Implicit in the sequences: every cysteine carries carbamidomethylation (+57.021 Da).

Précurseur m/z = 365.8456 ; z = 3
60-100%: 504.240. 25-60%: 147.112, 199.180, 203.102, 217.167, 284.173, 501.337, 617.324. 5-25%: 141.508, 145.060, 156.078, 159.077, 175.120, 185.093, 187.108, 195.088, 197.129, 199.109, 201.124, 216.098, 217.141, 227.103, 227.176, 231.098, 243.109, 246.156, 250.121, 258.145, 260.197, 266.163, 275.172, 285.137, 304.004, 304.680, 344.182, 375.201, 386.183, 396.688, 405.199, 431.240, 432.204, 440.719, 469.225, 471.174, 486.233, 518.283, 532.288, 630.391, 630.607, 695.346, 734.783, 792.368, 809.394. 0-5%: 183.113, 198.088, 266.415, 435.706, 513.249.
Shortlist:
1. ASGANYTFHK [near certain, 99%]
PTMs: none
Chemical formula: C49H70N14O15
Matched intensity: 41%
Backbone bonds with an ion: 8 of 9
From protein: Drebrin-like protein (DBNL, A6H7G2)
Residues: 135-144
Precursor neutral mass: 1094.515 Da
Order not fixed by the main ion series: A1-S2
Assigned peaks: 147.11 -> y(1), 284.17 -> y(2), 431.24 -> y(3), 532.29 -> y(4), 695.35 -> y(5), 809.39 -> y(6), 405.20 -> y(6)++, 440.72 -> y(7)++, 469.23 -> y(8)++, 159.08 -> b(2), 216.10 -> b(3), 266.16 -> y(2)-H2O, 792.37 -> y(6)-NH3, 396.69 -> y(6)-NH3++, 432.20 -> y(7)-NH3++, 504.24 -> y(9)-NH3++, 198.09 -> b(3)-H2O, 243.11 -> internal-GAN, 386.18 -> internal-TFH

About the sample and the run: The sample was taken from Bos taurus. Sample details: material: hypothalamic arcuate nucleus. Proteins were proteolysed with trypsin. The measurements used Q Exactive HF as the mass spectrometer and HCD for fragmentation.